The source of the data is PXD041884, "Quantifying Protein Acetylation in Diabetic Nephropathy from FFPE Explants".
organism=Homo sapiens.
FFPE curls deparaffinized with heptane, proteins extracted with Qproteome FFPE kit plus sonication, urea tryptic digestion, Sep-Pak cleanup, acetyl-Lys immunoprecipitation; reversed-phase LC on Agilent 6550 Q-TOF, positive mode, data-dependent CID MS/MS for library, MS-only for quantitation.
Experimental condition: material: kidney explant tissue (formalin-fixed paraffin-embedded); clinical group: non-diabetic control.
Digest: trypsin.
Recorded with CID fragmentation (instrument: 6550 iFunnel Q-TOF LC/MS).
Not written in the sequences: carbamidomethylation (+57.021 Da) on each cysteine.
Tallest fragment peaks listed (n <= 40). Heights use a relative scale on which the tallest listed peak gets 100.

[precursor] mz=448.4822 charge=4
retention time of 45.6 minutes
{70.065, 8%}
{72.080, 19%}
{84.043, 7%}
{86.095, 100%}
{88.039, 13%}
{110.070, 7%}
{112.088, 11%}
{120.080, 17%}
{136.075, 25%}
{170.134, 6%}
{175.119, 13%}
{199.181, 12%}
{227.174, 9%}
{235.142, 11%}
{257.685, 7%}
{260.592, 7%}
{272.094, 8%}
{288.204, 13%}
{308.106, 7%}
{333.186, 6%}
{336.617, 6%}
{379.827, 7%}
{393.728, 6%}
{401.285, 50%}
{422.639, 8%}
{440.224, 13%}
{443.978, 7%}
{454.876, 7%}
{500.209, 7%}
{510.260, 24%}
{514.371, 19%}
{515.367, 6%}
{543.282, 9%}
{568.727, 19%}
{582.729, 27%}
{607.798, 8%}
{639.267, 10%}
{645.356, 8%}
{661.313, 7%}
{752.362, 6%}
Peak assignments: {"Imm-L/I": 86.10, "y3+": 401.29, "b10++": 582.73, "Imm-Y": 136.08, "y13+++": 510.26, "y4+": 514.37, "Imm-V": 72.08, "Imm-F": 120.08, "y1+": 175.12, "y2+": 288.20, "int(LL-CO)": 199.18, "Imm-R-NH3": 112.09, "a2+": 235.14, "b11++": 639.27, "int(LL)": 227.17, "y14+++": 543.28, "y4++": 257.69, "Imm-H": 110.07, "p-H2O++++": 443.98, "Imm-Q-NH3": 84.04, "b13++": 752.36}
Likeliest peptide: YVGGQEHFAHLLILR with a calcium ion in place of two protons (+37.947 Da) (unlocalised) [0.90]
Protein's organism: Homo sapiens